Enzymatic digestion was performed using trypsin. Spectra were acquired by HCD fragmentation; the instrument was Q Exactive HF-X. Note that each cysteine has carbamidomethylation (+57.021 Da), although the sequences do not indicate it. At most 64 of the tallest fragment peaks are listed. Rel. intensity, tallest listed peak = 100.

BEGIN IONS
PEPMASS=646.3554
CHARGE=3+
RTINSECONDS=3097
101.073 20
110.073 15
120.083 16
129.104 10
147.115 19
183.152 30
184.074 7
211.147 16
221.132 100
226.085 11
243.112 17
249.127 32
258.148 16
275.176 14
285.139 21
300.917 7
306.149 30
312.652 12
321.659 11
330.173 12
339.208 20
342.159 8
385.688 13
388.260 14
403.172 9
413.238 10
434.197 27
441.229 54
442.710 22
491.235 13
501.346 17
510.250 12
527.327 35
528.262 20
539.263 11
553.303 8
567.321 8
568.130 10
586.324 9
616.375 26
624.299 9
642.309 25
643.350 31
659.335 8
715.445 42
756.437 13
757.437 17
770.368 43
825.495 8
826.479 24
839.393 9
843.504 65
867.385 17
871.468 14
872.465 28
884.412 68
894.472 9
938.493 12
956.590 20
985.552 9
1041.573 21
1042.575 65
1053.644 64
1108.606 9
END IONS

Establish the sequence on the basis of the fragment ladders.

The precursor ion (m/z 646.3554, charge 3+) has a neutral mass of 1936.044 Da.

From a start of water plus a proton (19.018), the y ions read from the C-terminal end:
y1 147.115: +128.097 = K
y2 275.176: +128.061 = Q
y3 388.260: +113.084 = L/I
y4 501.346: +113.086 = L/I
y5 616.375: +115.029 = D
y6 715.445: +99.070 = V
y7 843.504: +128.059 = Q
y8 956.590: +113.086 = L/I
y9 1053.644: +97.054 = P
From the last y ion to the whole peptide (MH+): 883.41 = a gap (residues unknown)

b ladder (N-terminus first), start = proton (1.007):
b2 285.139: +284.132 = a mass that would fit F + H
b3 342.159: +57.020 = G
b4 441.229: +99.070 = V
b5 528.262: +87.033 = S
b6 642.309: +114.047 = N
b7 770.368: +128.059 = Q
b8 884.412: +114.044 = N

So far the sequence reads {284.132}GVSNQNPLQVDLLQK, with masses in place of the unread parts. Mass does not tell L from I, so L stands for either.

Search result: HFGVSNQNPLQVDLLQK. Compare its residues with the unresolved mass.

284.132 = HF (calculated 284.127)
Total: 1936.017 Da calculated, 1936.044 Da from the precursor.

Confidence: confident, 99%
What each peak is: 147.115 [y1], 275.176 [y2], 388.260 [y3], 501.346 [y4], 616.375 [y5], 715.445 [y6], 843.504 [y7], 956.590 [y8], 1053.644 [y9], 527.327 [y9^2], 285.139 [b2], 342.159 [b3], 441.229 [b4], 528.262 [b5], 642.309 [b6], 321.659 [b6^2], 770.368 [b7], 385.688 [b7^2], 884.412 [b8], 442.710 [b8^2], 491.235 [b9^2], 129.104 [y1-H2O], 258.148 [y2-NH3], 825.495 [y7-H2O], 826.479 [y7-NH3], 510.250 [b5-H2O], 624.299 [b6-H2O], 312.652 [b6-H2O^2], 867.385 [b8-NH3], 434.197 [b8-NH3^2], 539.263 [b10-NH3^2], 413.238 [a4], 183.152 [internal PL-CO], 211.147 [internal PL], 243.112 [internal NQ], 339.208 [internal PLQ], 553.303 [internal PLQVD], 101.073 [imm(Q)], 110.073 [imm(H)], 120.083 [imm(F)]